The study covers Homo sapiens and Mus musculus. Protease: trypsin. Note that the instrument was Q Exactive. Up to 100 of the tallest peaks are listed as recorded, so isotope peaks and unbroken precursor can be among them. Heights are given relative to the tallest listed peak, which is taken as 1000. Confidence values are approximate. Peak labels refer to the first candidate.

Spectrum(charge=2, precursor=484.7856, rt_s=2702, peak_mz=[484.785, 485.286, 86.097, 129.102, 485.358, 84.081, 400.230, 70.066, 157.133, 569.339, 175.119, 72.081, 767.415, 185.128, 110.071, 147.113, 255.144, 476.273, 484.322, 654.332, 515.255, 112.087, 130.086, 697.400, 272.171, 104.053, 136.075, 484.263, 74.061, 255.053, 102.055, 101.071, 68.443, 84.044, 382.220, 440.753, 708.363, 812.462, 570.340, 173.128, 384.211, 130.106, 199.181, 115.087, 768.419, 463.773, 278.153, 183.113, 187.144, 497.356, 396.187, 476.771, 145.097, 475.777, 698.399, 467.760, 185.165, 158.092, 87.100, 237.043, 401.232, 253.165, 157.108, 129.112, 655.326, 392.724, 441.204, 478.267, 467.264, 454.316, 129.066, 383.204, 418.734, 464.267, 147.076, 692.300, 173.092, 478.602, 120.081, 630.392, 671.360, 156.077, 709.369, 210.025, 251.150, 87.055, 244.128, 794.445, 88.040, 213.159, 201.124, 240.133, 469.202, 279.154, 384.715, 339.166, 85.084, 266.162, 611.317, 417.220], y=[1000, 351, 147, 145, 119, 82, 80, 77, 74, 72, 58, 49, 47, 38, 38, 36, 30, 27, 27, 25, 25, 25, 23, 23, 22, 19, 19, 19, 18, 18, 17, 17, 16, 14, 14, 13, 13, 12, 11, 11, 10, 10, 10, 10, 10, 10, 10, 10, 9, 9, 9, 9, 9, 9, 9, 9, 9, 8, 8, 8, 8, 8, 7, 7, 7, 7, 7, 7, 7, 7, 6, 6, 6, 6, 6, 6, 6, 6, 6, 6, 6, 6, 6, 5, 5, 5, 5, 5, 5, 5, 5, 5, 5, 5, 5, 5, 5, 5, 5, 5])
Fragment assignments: [(175.12, "y1 +R"), (272.17, "y2 +P"), (400.23, "y3 +Q"), (515.26, "y4 +D"), (671.36, "y5 +R"), (392.72, "y6++ +L"), (185.13, "b2 +AL"), (454.32, "b4 +LR"), (569.34, "b5 +D"), (697.40, "b6 +Q"), (794.45, "b7 +P"), (157.11, "y1-H2O"), (158.09, "y1-NH3"), (255.14, "y2-NH3"), (382.22, "y3-H2O"), (383.20, "y3-NH3"), (654.33, "y5-NH3"), (767.42, "y6-NH3"), (384.21, "y6-NH3++"), (440.75, "y7-NH3++"), (157.13, "a2"), (475.78, "p-H2O++"), (476.27, "p-NH3++"), (484.79, "p++"), (70.07, "imm P"), (84.04, "imm Q-NH3"), (86.10, "imm L/I"), (88.04, "imm D"), (101.07, "imm Q"), (112.09, "imm R-NH3"), (129.11, "imm R"), (87.10, "imm L/I isotope"), (384.72, "y6-NH3++ isotope"), (401.23, "y3 isotope"), (476.77, "p-NH3++ isotope"), (485.29, "p++ isotope"), (570.34, "b5 isotope"), (698.40, "b6 isotope"), (768.42, "y6-NH3 isotope")]
Proposed peptide: ALLRDQPR
Chance of being right: 0.99
Mods: none
Chemical formula: C41H73N15O12
Backbone bonds with an ion: 6 of 7
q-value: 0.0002
Protein match: Ribosomal RNA processing protein 1 homolog A (RRP1, P56182)
Organism: Homo sapiens
Observed mass: 967.557 Da